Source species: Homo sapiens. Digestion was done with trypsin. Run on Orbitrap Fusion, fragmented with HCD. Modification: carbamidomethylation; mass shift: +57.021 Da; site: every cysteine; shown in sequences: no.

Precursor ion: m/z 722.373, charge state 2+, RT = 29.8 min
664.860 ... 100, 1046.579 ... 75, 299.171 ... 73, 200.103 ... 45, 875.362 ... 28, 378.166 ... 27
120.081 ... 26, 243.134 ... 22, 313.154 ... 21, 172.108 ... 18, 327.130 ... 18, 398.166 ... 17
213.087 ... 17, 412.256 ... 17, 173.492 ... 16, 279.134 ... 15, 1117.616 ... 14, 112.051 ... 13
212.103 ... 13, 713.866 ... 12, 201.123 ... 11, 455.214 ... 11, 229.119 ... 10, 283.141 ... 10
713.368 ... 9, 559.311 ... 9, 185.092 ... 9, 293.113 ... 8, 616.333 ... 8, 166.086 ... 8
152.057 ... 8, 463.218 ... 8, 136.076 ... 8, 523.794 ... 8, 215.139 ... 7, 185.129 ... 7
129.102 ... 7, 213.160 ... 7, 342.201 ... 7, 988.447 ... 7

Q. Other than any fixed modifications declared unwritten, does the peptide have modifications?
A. Negative.

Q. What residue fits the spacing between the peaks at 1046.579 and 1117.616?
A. The residue matching the gap of 71.037 is alanine (A), residue mass 71.037.

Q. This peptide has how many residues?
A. The peptide has 13 residues.

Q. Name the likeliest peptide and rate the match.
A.
* DPNAPKRPPSAFF - 0.99

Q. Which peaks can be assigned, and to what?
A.
mz,ion
120.081,Imm-F
166.086,y1+
185.092,a2+
212.103,internal PN
213.087,b2+
283.141,internal PNA
313.154,y2+
327.130,b3+
398.166,b4+
523.794,y9++
559.311,y10++
616.333,y11++
664.860,y12++
713.368,parent-H2O++
713.866,parent-NH3++
1046.579,y9+
1117.616,y10+